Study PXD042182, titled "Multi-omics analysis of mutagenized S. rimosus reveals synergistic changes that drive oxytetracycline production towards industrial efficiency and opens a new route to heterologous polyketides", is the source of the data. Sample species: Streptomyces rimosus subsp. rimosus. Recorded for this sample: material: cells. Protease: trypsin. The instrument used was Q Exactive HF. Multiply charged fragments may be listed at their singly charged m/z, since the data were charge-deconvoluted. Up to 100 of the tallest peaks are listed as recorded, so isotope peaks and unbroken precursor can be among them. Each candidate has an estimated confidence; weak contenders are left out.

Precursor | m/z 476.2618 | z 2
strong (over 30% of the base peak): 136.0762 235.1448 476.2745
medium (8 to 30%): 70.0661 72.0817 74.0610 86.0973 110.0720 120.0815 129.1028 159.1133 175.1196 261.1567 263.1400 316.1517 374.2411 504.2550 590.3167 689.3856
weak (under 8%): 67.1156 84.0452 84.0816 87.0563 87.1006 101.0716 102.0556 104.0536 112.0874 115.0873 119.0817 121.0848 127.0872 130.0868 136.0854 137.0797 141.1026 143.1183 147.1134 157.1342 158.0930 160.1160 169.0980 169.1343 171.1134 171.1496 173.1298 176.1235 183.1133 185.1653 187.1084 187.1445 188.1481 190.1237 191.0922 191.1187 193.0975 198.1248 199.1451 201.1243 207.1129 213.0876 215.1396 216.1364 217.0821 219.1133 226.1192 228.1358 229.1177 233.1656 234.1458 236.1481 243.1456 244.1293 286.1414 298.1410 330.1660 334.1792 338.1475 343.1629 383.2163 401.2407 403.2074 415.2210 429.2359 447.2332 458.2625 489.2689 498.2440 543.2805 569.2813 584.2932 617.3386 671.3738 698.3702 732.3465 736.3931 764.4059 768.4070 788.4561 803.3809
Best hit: YVVTDINK (very high, 99%)
Modified residues: none
Chemical formula: C43H70N10O14
Precursor mass error: +1.8 ppm
Matched intensity: 60%
Cleavages seen: 7 of 7
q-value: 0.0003
Protein match: Phosphoribosyl isomerase A (priA1, A0ABY3Z9H4)
Organism: Streptomyces rimosus
Residues the ladder does not order: none
Fragment assignments: imm(Y) (136.0762), a2 (235.1448), imm(V) (72.0817), y6 (689.3856), imm(L/I) (86.0973), y2 (261.1567), b2 (263.1400), y5 (590.3167), y1-H2O (129.1028), int(VTD) (316.1517), y3 (374.2411), imm(T) (74.0610), y1 (147.1134), a2 13C (236.1481), y4 (489.2689), imm(Y) 13C (137.0797), int(VT) (201.1243), int(VTD-H2O) (298.1410), y7 (788.4561), imm(K-NH3) (84.0816), y2-NH3 (244.1293), y1-NH3 (130.0868), int(TDI) (330.1660), int(VT-CO) (173.1298), int(TD) (217.0821), imm(N) (87.0563), int(DI) (229.1177), int(VV-CO) (171.1496), int(VV) (199.1451), int(VTDI) (429.2359), int(IN) (228.1358), int(VVTD) (415.2210), y6-H2O (671.3738), y2-H2O (243.1456), int(VT-H2O) (183.1133), imm(L/I) 13C (87.1006), int(DIN) (343.1629)